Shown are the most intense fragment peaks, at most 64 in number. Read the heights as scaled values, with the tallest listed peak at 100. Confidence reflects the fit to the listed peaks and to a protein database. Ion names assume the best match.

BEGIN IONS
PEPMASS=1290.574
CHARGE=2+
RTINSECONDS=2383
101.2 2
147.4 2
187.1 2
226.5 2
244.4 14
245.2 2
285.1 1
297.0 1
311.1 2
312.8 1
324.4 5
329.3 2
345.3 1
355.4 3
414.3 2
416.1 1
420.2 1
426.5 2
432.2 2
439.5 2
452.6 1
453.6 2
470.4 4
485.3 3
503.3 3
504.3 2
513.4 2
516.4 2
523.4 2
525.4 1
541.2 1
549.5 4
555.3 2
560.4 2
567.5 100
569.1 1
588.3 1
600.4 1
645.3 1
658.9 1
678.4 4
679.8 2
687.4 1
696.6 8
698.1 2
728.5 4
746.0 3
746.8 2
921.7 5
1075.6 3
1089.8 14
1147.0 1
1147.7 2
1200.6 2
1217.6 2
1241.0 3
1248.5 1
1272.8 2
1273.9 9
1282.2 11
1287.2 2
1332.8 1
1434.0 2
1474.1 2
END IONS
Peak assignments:
244.4,y2 +PK
470.4,y4 +PE
567.5,y5 +P
696.6,y6 +E
921.7,y8 +PQ
1089.8,y10 +PA
432.2,b4
503.3,b5 +A
226.5,y2-H2O
355.4,y3-H2O
549.5,y5-H2O
678.4,y6-H2O
414.3,b4-H2O
485.3,b5-H2O
728.5,b8-H2O
Best match: SSQEAGGEEGSGATDQPAPQEPPEPK [high, 99%]
PTMs: none | Chemical formula: C105H162N30O46 | Intensity explained: 63% | Backbone bonds with an ion: 8 of 25 | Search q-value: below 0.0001 | From protein: Cyclic nucleotide-gated channel beta-1 (Cngb1, E1AZ71) | Position in protein: 1233-1258 | Precursor neutral mass: 2579.133 Da | Residues the ladder does not order: S1-E4, G6-Q16, P17-A18, P19-Q20, P23-E24, P25-K26

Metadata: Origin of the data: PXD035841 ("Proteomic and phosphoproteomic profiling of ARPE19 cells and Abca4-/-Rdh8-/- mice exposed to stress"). Species listed for the study: Homo sapiens and Mus musculus. Experimental condition: genotype: Abca4-/-Rdh8-/- double knockout; material: retina. Peptides were produced with trypsin as the protease. Setup: Orbitrap Fusion Lumos, HCD. Fragments were measured at unit resolution, so match them within 0.5 m/z.